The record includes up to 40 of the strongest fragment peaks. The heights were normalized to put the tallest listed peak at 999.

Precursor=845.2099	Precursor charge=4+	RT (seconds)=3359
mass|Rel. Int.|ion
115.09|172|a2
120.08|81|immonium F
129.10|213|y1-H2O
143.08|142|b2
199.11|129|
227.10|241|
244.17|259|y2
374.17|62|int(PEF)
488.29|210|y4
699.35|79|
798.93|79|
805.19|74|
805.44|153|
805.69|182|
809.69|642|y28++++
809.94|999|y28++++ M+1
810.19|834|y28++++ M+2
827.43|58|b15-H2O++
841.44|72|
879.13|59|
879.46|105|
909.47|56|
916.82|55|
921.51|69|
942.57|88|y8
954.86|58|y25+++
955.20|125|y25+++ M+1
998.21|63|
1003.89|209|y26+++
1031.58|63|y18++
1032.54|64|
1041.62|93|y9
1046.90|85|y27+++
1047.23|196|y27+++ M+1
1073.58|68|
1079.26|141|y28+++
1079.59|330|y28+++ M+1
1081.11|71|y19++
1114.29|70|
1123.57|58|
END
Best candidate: AAPEFTEQNTKVELLETGIKVVDLLIPFPK with a calcium ion in place of two protons (+37.947 Da) (unlocalised)
Reliability: 40%

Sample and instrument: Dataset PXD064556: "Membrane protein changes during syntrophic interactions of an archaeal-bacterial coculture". The study's record names Nitratidesulfovibrio vulgaris str. Hildenborough and Methanococcus maripaludis S2. Sample details: material: whole cells; medium: CCMA medium, anaerobic, 37 °C; time: stationary phase. The enzyme used for digestion was trypsin. Acquired on Orbitrap Exploris 480 with HCD.